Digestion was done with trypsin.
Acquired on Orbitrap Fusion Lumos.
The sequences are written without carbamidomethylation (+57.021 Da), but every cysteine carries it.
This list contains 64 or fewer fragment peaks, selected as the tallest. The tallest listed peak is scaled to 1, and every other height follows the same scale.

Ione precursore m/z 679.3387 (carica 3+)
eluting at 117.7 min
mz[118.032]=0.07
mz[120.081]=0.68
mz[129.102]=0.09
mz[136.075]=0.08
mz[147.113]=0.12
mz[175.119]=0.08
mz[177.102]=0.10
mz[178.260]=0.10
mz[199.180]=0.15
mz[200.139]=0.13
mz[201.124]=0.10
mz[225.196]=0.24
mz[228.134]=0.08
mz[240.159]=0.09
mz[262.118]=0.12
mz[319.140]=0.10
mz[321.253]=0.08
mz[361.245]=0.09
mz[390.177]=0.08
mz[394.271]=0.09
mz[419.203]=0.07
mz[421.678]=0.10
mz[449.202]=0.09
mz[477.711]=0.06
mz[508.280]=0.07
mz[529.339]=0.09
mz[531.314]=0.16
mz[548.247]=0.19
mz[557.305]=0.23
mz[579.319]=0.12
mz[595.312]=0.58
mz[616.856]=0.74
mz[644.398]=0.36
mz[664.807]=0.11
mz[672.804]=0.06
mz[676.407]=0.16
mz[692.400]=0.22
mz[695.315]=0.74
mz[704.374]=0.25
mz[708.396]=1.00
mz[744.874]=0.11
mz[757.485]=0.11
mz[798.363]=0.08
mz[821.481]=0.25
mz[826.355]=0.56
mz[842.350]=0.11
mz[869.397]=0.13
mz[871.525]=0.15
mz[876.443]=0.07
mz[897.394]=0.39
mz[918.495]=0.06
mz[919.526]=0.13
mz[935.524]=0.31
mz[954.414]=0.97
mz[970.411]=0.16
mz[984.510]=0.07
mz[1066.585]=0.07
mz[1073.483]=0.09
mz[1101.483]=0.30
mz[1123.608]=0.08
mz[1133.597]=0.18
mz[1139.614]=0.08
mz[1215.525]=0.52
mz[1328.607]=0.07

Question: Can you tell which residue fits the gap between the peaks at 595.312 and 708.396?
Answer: They sit 113.084 apart, and that matches leucine or isoleucine (L/I) (residue mass 113.084).

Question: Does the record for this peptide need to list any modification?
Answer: Yes, namely oxidation on M14.

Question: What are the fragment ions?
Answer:
| m/z | ion |
|---|---|
| 708.396 | y6 |
| 954.414 | b8 |
| 695.315 | b5 |
| 120.081 | imm F |
| 595.312 | y5 |
| 826.355 | b6 |
| 1215.525 | b10 |
| 897.394 | b7 |
| 644.398 | y6-64 |
| 935.524 | y8 |
| 1101.483 | b9 |
| 821.481 | y7 |
| 548.247 | b4 |
| 531.314 | y5-64 |
| 871.525 | y8-64 |
| 869.397 | a7 |
| 200.139 | NI-28 internal |
| 147.113 | y1 |
| 262.118 | FN internal |
| 664.807 | b11(2+) |
| 757.485 | y7-64 |
| 319.140 | GFN internal |
| 201.124 | IS internal |
| 129.102 | y1-18 |
| 361.245 | y3 |
| 1073.483 | a9 |
| 449.202 | b7(2+) |
| 1139.614 | y10 |
| 390.177 | AGFN internal |
| 228.134 | NI internal |
| 798.363 | a6 |
| 419.203 | b3 |
| 508.280 | y4 |
| 1328.607 | b11 |
| 477.711 | b8(2+) |
| 918.495 | y8-17 |

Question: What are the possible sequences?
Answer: RFDEFMAGFNIISM[Oxidation]TLK (0.99)